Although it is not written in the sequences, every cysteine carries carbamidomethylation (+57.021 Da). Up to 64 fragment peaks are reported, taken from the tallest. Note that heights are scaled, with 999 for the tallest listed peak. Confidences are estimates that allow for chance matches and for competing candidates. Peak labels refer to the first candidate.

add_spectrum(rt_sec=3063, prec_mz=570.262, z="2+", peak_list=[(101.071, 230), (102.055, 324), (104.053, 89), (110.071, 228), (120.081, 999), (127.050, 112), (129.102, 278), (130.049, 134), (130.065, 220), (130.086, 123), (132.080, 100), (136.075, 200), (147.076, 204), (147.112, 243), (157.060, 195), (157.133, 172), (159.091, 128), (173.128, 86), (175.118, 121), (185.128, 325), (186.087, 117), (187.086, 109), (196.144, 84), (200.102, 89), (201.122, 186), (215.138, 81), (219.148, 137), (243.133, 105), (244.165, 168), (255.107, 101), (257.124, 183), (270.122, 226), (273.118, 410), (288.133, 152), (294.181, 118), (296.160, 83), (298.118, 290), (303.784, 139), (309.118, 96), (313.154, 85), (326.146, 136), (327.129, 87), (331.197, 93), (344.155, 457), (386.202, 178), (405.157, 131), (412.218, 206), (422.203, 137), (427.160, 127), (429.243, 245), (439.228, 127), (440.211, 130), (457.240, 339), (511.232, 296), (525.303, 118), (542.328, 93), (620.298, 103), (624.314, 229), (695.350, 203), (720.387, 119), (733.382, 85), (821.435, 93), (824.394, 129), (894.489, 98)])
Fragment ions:
- 147.112: y1
- 294.181: y2
- 511.232: y4
- 624.314: y5
- 695.350: y6
- 824.394: y7
- 129.102: y1-H2O
- 130.086: y1-NH3
- 298.118: b2-H2O
- 427.160: b3-H2O
- 102.055: a1
- 288.133: a2
- 120.081: Imm-F
- 159.091: Imm-W
Call: EWEALGCFK - confident
Molecular formula: C52H74N12O15S | Calculated monoisotopic mass: 1138.5117 Da | Intensity explained: 32% | Bonds covered: 6 of 8 | From protein: A disintegrin and metalloproteinase with thrombospondin motifs adt-2-like (LOC116287402, A0A6P8H0I0) | Residues: 23-31 | Order taken from the database: E1-W2, G6-C7

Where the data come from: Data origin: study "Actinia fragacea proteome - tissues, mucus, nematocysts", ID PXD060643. Biological source: Actinia fragacea. Proteome survey of the sea anemone Actinia fragacea, comparing the venomous nematocyst extract with four tissues (acrorhagi, tentacles, mesenteric filaments, column) and mucus secretion. Nematocysts were isolated from pooled tentacles of specimen batches, and tissues and mucus were dissected from three specimens, to catalogue toxins, antimicrobial peptides and other bioactive proteins. Experimental condition: extract: SDT buffer protein extract, trypsin digest. Enzyme used for proteolysis: trypsin. The instrument was Q Exactive HF, and the fragmentation method was HCD.